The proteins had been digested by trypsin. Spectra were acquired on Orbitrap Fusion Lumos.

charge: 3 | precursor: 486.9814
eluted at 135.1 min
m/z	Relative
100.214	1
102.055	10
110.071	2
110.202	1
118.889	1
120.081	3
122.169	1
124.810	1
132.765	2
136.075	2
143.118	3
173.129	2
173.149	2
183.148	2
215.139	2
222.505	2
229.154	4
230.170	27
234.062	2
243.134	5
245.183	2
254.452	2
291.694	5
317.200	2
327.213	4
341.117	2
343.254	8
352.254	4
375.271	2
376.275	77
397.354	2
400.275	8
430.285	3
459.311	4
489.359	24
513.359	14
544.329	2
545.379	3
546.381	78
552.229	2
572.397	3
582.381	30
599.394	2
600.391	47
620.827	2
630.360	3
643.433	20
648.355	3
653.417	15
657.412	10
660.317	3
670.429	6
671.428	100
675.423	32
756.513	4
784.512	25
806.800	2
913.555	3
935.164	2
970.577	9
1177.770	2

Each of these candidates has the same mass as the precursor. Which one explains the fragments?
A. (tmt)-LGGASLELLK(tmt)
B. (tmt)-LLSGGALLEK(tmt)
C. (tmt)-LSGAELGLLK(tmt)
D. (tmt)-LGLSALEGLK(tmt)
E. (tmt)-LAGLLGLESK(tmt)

Result: D, (tmt)-LGLSALEGLK(tmt).

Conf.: confident
Peak labels:
376.275 → y(1)
489.359 → y(2)
245.183 → y(2)++
546.381 → y(3)
675.423 → y(4)
343.254 → b(1)
400.275 → b(2)
513.359 → b(3)
600.391 → b(4)
671.428 → b(5)
784.512 → b(6)
913.555 → b(7)
970.577 → b(8)
657.412 → y(4)-H2O
582.381 → b(4)-H2O
653.417 → b(5)-H2O
572.397 → a(4)
643.433 → a(5)
756.513 → a(6)
215.139 → int LE-CO
243.134 → int LE
102.055 → imm(E)
230.170 → tag ion